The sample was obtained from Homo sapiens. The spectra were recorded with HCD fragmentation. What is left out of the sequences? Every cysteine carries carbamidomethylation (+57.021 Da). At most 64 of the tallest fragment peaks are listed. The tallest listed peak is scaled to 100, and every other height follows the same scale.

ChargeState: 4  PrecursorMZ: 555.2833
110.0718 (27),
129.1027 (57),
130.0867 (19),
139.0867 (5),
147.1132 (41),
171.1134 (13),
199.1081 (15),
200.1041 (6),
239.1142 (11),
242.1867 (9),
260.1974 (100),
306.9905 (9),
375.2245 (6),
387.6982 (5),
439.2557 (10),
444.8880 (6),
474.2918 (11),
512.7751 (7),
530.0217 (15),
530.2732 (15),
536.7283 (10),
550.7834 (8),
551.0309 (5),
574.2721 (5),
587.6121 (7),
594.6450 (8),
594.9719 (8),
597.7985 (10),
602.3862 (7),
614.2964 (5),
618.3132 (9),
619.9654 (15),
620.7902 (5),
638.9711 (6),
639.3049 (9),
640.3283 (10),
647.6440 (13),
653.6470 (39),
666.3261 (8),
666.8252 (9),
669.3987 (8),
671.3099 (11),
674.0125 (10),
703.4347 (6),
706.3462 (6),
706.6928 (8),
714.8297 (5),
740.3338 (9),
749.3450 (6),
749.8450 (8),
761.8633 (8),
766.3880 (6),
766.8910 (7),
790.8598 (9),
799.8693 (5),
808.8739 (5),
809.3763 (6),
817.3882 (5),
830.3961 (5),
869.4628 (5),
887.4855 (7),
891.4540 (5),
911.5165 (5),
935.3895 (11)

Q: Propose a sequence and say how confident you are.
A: TPTHHLSLHSDDSSTKVDIK (confidence 99%)

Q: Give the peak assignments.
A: 110.0718: Imm-H; 129.1027: y1-H2O; 130.0867: y1-NH3; 147.1132: y1; 171.1134: a2; 199.1081: b2; 239.1142: int TH; 242.1867: y2-H2O; 260.1974: y2; 375.2245: y3; 387.6982: b7++; 439.2557: y8++; 474.2918: y4; 512.7751: b9++; 530.0217: y19++++; 530.2732: y19++++ iso1; 550.7834: precursor-H2O++++; 551.0309: precursor-NH3++++; 574.2721: b5; 594.6450: y16+++; 597.7985: y11++; 602.3862: y5; 640.3283: y17+++; 653.6470: b18+++; 666.3261: y12++; 666.8252: y12++ iso1; 671.3099: b12++; 674.0125: y18+++; 703.4347: y6; 714.8297: b13++; 749.3450: b14-H2O++; 749.8450: b14-H2O++ iso1; 766.3880: y14++; 766.8910: y14++ iso1; 799.8693: b15-H2O++; 808.8739: b15++; 809.3763: b15++ iso1; 869.4628: b8-H2O; 887.4855: b8; 891.4540: y16++